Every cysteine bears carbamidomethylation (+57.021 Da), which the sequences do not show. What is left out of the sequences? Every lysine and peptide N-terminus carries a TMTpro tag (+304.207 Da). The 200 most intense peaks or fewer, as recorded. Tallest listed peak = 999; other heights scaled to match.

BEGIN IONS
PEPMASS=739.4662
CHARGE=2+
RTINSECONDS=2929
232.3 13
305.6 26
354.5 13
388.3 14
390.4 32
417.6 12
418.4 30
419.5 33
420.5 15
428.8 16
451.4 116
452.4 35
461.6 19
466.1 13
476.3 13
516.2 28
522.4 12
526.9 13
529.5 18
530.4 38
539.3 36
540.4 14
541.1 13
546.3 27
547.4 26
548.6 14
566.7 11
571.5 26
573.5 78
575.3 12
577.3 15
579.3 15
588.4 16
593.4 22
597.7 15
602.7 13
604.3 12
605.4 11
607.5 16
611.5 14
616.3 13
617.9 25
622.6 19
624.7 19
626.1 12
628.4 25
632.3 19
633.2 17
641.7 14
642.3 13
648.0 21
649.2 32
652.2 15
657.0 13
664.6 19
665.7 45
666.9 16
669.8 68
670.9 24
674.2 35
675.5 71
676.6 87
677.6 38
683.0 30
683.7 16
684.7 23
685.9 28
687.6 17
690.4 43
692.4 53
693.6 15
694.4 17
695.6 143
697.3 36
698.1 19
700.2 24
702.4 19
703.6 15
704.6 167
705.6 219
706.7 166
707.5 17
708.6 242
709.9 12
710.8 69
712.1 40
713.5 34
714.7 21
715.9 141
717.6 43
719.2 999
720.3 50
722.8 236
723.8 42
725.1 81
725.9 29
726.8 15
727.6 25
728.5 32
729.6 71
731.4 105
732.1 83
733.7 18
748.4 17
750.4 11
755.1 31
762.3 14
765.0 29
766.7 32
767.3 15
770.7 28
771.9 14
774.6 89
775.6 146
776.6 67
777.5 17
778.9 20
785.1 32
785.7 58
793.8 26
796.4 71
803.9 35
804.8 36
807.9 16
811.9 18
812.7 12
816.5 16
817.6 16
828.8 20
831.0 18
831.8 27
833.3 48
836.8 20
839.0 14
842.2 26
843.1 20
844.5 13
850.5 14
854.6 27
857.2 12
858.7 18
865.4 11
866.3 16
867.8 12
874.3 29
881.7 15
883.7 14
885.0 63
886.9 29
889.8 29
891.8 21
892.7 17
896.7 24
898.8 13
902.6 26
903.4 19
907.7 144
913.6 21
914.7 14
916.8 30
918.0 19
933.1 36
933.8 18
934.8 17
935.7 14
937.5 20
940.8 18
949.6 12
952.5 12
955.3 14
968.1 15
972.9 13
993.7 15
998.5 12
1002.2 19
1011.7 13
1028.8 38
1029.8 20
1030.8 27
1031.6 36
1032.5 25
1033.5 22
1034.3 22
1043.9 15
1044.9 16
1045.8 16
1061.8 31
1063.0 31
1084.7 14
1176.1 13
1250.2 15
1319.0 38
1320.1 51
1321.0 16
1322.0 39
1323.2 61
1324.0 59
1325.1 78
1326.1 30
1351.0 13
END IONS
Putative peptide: IQEVPGVK
Posterior probability: 0.85
Alternative assignments: none
Molecular formula: C55[13C]14H118N12[15N]4O18
Error: +1.2 ppm
Share of listed intensity explained: 9%
Bond coverage: 4 of 7
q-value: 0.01
From protein: Glutathione S-transferase C-terminal domain-containing protein (GSTCD, Q8NEC7)
Location: 322-329
Organism: Homo sapiens
Precursor neutral mass: 1476.918 Da
Order taken from the database: Q2-E3, P5-V7
Annotation: 390.4 is a1, 418.4 is b1, 451.4 is y1, 452.4 is y1 iso1, 675.5 is b3, 704.6 is y4, 731.4 is precursor-NH3 2+, 774.6 is b4, 854.6 is b5-NH3

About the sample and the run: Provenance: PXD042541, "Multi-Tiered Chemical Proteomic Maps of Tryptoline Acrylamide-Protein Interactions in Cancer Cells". The sample under study is from Homo sapiens. The study maps protein targets of stereochemically defined, alkyne-tagged tryptoline acrylamide electrophiles (stereoprobes) in human cancer cells. It combines protein-directed and cysteine-directed activity-based protein profiling of compound-treated cells. Each run appears to combine several compound treatments in one multiplexed sample. Recorded for this sample: strain: Ramos; material: cells. The digesting enzyme was trypsin. Dissociation method: CID. Fragment masses are of low resolution, good to about 0.5 m/z.